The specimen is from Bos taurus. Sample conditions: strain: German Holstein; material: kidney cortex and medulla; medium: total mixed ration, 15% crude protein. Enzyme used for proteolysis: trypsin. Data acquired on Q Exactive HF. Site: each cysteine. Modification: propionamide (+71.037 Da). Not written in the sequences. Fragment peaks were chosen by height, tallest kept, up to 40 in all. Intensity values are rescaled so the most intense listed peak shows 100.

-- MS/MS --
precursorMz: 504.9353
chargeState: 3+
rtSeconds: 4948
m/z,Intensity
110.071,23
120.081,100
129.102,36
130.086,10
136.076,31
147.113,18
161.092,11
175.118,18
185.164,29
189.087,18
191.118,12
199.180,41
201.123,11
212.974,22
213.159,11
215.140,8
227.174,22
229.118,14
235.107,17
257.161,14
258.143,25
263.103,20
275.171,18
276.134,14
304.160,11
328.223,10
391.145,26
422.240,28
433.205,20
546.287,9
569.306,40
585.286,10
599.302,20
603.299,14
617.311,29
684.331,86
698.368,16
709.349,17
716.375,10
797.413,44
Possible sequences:
* LLTSSDVLDFFQK: 0.99
Calculated mass: 1511.7872 Da
Matched intensity: 80%
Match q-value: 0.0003
Source protein: Kynurenine 3-monooxygenase (KMO, A0A3Q1M294)
Measured neutral mass: 1511.784 Da
Labelled peaks: {"120.08": "imm F", "684.33": "y5", "797.41": "y6", "199.18": "a2", "569.31": "y4", "129.10": "y1-H2O", "185.16": "internal VL-CO", "617.31": "b6", "422.24": "y3", "391.15": "internal TSSD", "258.14": "y2-NH3", "227.17": "b2", "263.10": "internal DF", "599.30": "b6-H2O", "189.09": "internal TS", "275.17": "y2", "147.11": "y1", "235.11": "internal DF-CO", "698.37": "b7-H2O", "257.16": "y2-H2O", "229.12": "internal LD", "276.13": "internal FQ", "201.12": "internal LD-CO", "161.09": "internal TS-CO", "213.16": "internal VL", "328.22": "b3", "130.09": "y1-NH3", "716.38": "b7", "215.14": "internal LT"}